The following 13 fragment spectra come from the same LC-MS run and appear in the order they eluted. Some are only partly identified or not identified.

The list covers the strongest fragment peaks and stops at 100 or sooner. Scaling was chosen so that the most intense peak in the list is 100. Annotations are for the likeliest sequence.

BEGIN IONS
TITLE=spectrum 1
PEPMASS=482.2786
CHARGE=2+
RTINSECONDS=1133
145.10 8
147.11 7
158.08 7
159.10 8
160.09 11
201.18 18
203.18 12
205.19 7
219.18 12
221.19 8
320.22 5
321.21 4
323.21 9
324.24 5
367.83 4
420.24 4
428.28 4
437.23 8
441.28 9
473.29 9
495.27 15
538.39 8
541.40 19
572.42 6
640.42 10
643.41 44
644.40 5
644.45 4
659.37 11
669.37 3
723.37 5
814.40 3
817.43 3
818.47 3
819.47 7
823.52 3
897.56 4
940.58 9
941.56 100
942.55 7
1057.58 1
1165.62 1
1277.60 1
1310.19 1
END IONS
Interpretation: unknown

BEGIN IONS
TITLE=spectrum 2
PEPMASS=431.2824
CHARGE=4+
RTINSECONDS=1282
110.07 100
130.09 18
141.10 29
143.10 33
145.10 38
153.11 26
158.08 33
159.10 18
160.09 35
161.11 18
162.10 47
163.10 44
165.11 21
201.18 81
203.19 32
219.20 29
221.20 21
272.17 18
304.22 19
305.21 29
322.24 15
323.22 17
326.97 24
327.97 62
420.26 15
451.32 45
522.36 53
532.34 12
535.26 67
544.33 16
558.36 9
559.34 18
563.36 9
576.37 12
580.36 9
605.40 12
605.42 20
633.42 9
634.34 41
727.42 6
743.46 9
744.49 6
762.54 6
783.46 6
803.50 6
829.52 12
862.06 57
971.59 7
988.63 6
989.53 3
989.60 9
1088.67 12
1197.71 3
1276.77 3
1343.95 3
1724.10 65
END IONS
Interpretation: unidentified

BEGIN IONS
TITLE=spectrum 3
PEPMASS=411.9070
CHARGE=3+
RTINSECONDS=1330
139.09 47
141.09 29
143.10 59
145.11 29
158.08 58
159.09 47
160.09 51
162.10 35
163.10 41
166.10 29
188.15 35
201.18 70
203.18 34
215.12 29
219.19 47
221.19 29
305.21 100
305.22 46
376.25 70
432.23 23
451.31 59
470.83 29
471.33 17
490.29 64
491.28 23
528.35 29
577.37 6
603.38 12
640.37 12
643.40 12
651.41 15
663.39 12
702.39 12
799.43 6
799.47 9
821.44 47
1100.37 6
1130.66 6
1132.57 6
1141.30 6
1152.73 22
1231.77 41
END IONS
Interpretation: no peptide assigned

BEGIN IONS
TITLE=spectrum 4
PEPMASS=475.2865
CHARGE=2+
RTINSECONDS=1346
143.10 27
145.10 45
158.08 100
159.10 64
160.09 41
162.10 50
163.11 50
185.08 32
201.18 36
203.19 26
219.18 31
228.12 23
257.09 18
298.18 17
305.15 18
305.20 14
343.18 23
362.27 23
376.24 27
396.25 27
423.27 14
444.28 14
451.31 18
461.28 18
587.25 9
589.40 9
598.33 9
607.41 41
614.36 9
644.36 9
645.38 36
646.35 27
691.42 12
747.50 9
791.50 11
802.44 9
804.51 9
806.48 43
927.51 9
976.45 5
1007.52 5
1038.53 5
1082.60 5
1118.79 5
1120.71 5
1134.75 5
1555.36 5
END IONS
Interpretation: no peptide assigned

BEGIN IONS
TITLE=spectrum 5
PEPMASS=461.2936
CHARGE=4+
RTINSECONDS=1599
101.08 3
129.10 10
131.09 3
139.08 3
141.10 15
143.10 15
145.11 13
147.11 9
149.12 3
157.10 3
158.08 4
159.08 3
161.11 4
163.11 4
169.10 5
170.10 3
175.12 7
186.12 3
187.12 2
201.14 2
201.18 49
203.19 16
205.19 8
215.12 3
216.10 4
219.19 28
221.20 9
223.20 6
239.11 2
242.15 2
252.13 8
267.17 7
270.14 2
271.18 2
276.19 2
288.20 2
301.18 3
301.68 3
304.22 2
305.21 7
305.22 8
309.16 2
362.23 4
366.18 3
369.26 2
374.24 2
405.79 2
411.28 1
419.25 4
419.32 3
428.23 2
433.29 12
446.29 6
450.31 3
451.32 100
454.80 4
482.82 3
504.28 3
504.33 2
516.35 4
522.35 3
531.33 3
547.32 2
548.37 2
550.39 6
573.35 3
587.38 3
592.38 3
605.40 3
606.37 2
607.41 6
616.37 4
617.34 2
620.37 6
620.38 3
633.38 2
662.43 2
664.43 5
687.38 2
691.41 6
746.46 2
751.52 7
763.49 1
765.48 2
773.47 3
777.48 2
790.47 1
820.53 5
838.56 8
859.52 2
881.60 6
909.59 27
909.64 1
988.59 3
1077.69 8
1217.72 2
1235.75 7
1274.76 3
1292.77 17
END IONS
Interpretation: no reliable match

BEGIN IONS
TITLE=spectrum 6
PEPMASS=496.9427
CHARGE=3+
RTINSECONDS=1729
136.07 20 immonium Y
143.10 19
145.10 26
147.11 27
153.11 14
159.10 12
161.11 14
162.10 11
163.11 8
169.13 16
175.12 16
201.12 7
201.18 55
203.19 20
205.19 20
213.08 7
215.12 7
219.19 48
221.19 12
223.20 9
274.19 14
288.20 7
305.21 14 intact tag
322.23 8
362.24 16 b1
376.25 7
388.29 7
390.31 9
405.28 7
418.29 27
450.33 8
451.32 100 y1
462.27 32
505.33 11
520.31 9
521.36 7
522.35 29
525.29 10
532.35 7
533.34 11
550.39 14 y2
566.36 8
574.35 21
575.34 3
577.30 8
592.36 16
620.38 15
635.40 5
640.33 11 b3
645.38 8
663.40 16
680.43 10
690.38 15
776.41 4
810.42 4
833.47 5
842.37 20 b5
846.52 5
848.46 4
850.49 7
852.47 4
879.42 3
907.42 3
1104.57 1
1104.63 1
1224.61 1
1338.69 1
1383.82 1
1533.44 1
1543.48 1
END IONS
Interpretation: (+304.21)-GYDSDPVK(+304.21) - 55%

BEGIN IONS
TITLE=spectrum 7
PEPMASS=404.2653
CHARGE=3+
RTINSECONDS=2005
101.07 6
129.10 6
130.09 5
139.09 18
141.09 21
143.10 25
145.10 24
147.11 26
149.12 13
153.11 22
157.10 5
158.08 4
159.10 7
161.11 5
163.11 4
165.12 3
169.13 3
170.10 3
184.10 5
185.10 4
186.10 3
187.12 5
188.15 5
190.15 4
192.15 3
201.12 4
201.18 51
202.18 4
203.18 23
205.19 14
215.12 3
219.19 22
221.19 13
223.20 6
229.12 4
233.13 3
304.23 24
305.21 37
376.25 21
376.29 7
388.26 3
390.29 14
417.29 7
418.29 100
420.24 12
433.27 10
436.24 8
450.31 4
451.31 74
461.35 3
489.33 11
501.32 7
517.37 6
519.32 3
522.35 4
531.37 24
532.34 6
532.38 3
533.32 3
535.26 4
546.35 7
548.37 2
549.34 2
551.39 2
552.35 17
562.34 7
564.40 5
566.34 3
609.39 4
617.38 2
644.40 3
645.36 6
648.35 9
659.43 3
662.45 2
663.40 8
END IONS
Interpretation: no reliable match

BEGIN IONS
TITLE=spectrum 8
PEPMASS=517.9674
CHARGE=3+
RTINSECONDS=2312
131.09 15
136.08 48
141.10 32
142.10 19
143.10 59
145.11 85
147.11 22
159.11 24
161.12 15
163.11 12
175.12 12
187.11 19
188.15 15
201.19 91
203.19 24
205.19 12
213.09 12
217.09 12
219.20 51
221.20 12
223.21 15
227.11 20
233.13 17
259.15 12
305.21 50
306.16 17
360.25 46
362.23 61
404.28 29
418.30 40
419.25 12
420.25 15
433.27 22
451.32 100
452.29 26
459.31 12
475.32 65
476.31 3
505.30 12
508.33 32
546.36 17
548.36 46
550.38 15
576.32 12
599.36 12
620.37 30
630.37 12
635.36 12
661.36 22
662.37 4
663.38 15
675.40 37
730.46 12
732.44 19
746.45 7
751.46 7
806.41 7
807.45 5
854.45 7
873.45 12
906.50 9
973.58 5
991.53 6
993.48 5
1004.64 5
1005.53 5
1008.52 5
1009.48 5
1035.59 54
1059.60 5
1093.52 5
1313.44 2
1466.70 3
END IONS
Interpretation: no reliable match

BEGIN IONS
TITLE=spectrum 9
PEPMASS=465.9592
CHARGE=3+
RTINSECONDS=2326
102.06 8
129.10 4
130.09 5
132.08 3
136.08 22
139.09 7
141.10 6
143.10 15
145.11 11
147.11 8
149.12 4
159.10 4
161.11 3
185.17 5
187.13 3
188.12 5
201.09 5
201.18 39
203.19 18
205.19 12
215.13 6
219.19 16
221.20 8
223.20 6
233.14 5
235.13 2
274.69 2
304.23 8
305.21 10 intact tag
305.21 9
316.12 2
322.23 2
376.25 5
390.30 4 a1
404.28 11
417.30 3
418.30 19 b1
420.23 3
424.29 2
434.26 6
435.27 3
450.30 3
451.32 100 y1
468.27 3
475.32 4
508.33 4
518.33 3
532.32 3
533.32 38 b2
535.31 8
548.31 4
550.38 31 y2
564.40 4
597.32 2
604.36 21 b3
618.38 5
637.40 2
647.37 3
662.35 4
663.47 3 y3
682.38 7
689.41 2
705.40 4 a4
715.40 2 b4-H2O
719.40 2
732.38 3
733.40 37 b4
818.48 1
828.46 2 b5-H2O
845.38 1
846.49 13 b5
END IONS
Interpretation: (+304.21)-LDAELVK(+304.21) - 85%
PTMs: an iTRAQ 8-plex tag on the N-terminus and an iTRAQ 8-plex tag on K7
Explained intensity: 45%
Backbone bonds with an ion: 6 of 6

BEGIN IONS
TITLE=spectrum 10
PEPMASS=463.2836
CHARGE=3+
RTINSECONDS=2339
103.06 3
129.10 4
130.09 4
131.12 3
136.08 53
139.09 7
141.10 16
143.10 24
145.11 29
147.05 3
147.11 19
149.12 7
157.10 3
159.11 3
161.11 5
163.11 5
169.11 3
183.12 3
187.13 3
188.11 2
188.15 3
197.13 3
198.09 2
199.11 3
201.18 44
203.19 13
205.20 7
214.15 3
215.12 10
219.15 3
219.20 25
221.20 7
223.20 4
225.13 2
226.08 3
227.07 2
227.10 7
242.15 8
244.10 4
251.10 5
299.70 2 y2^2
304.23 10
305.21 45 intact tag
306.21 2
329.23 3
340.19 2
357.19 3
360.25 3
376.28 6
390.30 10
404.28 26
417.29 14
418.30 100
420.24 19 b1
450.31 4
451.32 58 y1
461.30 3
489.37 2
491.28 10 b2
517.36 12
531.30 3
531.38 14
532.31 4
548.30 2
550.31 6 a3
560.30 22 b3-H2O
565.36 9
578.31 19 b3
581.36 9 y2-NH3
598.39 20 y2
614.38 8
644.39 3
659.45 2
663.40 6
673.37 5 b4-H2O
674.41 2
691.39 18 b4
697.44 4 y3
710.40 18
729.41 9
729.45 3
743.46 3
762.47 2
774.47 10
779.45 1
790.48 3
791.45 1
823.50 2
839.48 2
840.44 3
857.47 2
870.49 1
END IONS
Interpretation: (+304.21)-DASLVFK(+304.21) - 80%

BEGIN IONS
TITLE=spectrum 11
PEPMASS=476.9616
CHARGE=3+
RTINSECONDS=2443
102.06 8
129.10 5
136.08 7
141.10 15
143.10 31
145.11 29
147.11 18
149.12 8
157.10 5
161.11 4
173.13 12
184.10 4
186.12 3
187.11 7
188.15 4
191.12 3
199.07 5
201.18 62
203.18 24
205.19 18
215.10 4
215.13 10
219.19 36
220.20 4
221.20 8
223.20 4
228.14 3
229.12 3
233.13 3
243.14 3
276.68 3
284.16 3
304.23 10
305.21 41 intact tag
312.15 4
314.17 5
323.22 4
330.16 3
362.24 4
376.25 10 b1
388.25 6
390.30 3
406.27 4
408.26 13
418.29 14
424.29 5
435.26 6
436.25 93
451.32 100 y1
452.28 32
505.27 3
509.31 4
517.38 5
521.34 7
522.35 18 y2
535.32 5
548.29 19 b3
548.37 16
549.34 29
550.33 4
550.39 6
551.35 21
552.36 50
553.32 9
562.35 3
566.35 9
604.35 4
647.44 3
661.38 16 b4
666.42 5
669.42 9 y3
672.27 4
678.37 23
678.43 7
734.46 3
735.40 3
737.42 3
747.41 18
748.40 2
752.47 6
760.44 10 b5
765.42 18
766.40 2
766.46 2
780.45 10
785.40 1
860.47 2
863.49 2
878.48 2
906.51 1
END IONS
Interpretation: (+304.21)-AGDLVFAK(+304.21) - 75%

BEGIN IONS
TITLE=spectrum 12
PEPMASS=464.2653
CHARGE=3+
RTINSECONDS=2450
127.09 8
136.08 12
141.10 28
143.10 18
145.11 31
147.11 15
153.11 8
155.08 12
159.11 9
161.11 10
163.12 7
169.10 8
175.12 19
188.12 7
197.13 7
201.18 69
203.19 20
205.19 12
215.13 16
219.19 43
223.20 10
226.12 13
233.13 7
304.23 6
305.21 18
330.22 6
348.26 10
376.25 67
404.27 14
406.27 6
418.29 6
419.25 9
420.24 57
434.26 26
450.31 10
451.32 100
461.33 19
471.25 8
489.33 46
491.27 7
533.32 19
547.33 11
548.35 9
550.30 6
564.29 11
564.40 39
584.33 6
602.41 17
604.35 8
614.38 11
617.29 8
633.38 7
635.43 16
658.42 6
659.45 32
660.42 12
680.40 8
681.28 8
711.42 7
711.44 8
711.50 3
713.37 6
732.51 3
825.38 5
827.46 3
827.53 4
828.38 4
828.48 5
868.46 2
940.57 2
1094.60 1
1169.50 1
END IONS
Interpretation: unidentified

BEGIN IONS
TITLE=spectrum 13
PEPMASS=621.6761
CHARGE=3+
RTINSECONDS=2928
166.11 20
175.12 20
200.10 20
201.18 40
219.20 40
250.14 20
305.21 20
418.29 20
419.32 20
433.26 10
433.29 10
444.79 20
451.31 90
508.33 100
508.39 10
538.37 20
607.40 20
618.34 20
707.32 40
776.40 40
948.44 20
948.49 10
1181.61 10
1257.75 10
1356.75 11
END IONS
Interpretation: unidentified

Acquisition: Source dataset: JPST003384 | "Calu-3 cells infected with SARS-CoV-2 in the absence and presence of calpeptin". The sample comes from Homo sapiens. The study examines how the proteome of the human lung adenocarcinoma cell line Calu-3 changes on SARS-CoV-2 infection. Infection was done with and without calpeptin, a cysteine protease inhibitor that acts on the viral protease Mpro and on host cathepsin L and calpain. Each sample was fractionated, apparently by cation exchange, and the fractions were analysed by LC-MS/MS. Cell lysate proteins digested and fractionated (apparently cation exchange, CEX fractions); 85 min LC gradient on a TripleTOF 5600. Sample details: strain: Calu-3; material: cells. For digestion, trypsin was used. The instrument was TripleTOF 5600.